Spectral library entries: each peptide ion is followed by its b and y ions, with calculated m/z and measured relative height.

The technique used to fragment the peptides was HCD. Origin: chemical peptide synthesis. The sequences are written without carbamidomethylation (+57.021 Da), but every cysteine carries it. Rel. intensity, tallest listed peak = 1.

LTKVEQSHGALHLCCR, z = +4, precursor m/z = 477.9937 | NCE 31
175.119|0.246 y1
215.139|0.208 b2
304.636|0.071 y4²⁺
335.150|0.047 y2
373.165|0.120 y5²⁺
375.180|0.084 y9³⁺
404.190|0.062 y10³⁺
429.707|0.042 y6²⁺
434.570|0.049 b12³⁺
442.302|0.027 b4
446.877|0.039 y11³⁺
465.226|0.036 y7²⁺
489.891|0.124 y12³⁺
493.737|0.305 y8²⁺
495.180|0.319 y3
522.914|0.411 y13³⁺
526.280|0.107 b10²⁺
562.266|0.190 y9²⁺
565.612|1.000 y14³⁺
582.822|0.077 b11²⁺
599.295|0.589 y15³⁺
605.782|0.175 y10²⁺
608.264|0.327 y4
651.352|0.068 b12²⁺
669.811|0.096 y11²⁺
734.333|0.241 y12²⁺
745.323|0.131 y5
783.867|0.369 y13²⁺
858.407|0.062 y6
986.466|0.057 y8

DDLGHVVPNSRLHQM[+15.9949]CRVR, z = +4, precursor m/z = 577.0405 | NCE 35
175.119|0.430 y1
215.648|0.026 y3²⁺
231.061|0.622 b2
274.187|0.060 y2
295.663|0.052 y4²⁺
319.151|0.024 b6²⁺
344.145|0.147 b3
401.167|0.052 b4
453.568|0.020 y10³⁺
491.582|0.038 y11³⁺
501.740|0.046 y7²⁺
523.933|0.955 y12³⁺
538.226|0.403 b5
556.956|0.846 y13³⁺
558.282|0.129 y8²⁺
589.979|1.000 y14³⁺
590.319|0.914 y4
595.799|0.036 b11²⁺
635.665|0.277 y15³⁺
636.332|0.197 y9²⁺
637.294|0.202 b6
652.341|0.038 b12²⁺
654.672|0.524 y16³⁺
692.367|0.051 y17³⁺
736.362|0.127 b7
736.870|0.082 y11²⁺
737.355|0.048 y5
785.396|0.393 y12²⁺
834.930|0.142 y13²⁺
884.464|0.080 y14²⁺

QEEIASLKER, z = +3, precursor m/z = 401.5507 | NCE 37
175.119|0.837 y1
216.632|0.021 y3²⁺
258.108|0.022 b2
273.174|0.139 y4²⁺
304.162|0.430 y2
316.690|0.291 y5²⁺
352.208|0.260 y6²⁺
387.151|0.026 b3
432.257|1.000 y3
545.341|0.445 y4
632.373|0.712 y5
703.410|0.701 y6
816.494|0.049 y7

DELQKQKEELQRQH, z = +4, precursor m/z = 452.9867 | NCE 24
156.077|0.122 y1
245.077|0.258 b2
284.651|0.007 y4²⁺
341.193|0.046 y5²⁺
356.525|0.017 y8³⁺
358.161|0.024 b3
371.690|0.004 b6²⁺
399.211|0.016 y9³⁺
405.714|0.029 y6²⁺
440.236|0.043 y3
441.909|0.093 y10³⁺
470.236|0.076 y7²⁺
484.595|0.148 y11³⁺
486.219|0.009 b4
500.259|0.013 b8²⁺
509.270|0.016 b12³⁺
522.290|1.000 y12³⁺
534.283|0.054 y8²⁺
551.957|0.086 b13³⁺
564.780|0.019 b9²⁺
565.304|0.072 y13³⁺
568.295|0.023 y4
598.313|0.035 y9²⁺
662.360|0.079 y10²⁺
681.379|0.006 y5
726.389|0.014 y11²⁺
742.373|0.004 b6
810.422|0.004 y6

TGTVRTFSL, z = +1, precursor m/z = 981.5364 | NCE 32
260.124|0.265 b3
515.294|1.000 b5
616.341|0.161 b6
623.351|0.120 y5
722.420|0.108 y6
763.410|0.133 b7
850.442|0.500 b8
880.489|0.112 y8

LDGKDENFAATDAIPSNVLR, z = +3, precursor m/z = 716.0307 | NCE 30
175.119|0.024 y1
229.118|0.034 b2
286.140|0.006 b3
288.203|0.010 y2
343.203|0.210 y6²⁺
386.677|0.005 b7²⁺
387.271|0.006 y3
399.745|0.017 y7²⁺
414.235|0.005 b4
460.211|0.038 b8²⁺
495.730|0.050 b9²⁺
501.314|0.020 y4
529.262|0.010 b5
531.249|0.039 b10²⁺
581.772|0.021 b11²⁺
588.346|0.050 y5
639.286|0.091 b12²⁺
658.304|0.019 b6
674.804|0.034 b13²⁺
685.399|1.000 y6
731.346|0.003 b14²⁺
772.347|0.036 b7
798.483|0.090 y7
869.520|0.066 y8
919.416|0.037 b8
959.487|0.005 y18²⁺
984.547|0.053 y9
990.453|0.041 b9
1061.490|0.031 b10
1085.595|0.036 y10
1156.632|0.023 y11
1162.537|0.004 b11
1227.669|0.003 y12
1277.564|0.010 b12
1348.602|0.044 b13
1461.686|0.010 b14

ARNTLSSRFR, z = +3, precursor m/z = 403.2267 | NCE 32
175.119|0.685 y1
222.122|0.080 b4²⁺
228.146|0.125 b2
283.164|0.083 y4²⁺
322.180|0.252 b6²⁺
322.187|0.252 y2
326.680|0.110 y5²⁺
342.188|0.195 b3
383.222|0.187 y6²⁺
433.746|0.244 y7²⁺
443.236|1.000 b4
443.746|0.158 b8²⁺
490.767|0.866 y8²⁺
517.281|0.045 b9²⁺
556.320|0.131 b5
565.320|0.073 y4
643.352|0.064 b6
652.353|0.113 y5
730.384|0.051 b7

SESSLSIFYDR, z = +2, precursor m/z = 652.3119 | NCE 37
175.119|0.494 y1
217.082|0.709 b2
290.146|0.070 y2
304.114|0.114 b3
391.146|0.027 b4
453.209|0.168 y3
504.230|0.007 b5
600.278|0.485 y4
713.362|0.318 y5
800.394|1.000 y6
913.478|0.284 y7
1000.510|0.265 y8
1087.542|0.636 y9
1216.584|0.004 y10

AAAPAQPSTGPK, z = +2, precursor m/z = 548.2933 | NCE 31
143.081|0.183 b2
147.113|0.038 y1
214.119|0.112 b3
311.171|0.019 b4
441.738|1.000 y9²⁺
477.256|0.284 y10²⁺
510.267|0.015 b6
586.320|0.317 y6
714.378|0.112 y7
785.415|0.133 y8
852.421|0.027 b10
882.468|0.349 y9
953.505|0.027 y10

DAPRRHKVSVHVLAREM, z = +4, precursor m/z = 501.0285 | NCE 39
150.058|0.066 y1
187.071|0.024 b2
279.101|0.014 y2
298.667|0.020 b5²⁺
367.196|0.009 b6²⁺
423.576|0.023 y11³⁺
428.229|0.057 y7²⁺
428.574|0.467 b11³⁺
435.202|0.037 y3
461.597|0.050 b12³⁺
506.239|0.447 y4
524.294|0.093 b9²⁺
573.330|0.023 y14³⁺
573.828|0.139 b10²⁺
596.326|0.013 b5
619.323|1.000 y5
629.360|0.046 y16³⁺
634.861|0.029 y11²⁺
642.358|0.479 b11²⁺
691.892|0.023 b12²⁺
718.392|0.382 y6
855.451|0.021 y7